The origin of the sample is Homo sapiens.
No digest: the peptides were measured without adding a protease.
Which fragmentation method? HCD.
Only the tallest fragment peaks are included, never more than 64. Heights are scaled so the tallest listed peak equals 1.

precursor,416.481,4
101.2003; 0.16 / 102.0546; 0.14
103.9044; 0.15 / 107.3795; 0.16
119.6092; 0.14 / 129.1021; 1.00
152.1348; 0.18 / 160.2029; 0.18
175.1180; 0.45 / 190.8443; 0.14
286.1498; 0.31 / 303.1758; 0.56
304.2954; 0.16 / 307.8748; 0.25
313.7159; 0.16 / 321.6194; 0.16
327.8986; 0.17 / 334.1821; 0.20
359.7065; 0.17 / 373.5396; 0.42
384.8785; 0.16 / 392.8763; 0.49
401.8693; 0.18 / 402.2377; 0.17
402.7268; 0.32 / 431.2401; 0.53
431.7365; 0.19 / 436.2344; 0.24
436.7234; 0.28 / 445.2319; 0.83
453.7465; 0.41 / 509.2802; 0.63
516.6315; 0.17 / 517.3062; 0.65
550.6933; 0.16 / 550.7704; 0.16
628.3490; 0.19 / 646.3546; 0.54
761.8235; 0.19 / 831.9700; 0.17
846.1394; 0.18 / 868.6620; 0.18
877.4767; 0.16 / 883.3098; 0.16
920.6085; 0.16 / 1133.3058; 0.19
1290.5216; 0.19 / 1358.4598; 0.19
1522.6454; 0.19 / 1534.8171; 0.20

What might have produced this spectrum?
RRYLENGKETLQR
Conf.: very strong, 99%

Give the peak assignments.
175.1180 y1
303.1758 y2
517.3062 y4
646.3546 y5
445.2319 b7^2
509.2802 b8^2
286.1498 y2-NH3
436.7234 b7-NH3^2
102.0546 immonium E

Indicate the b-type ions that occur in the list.
b7 and b8.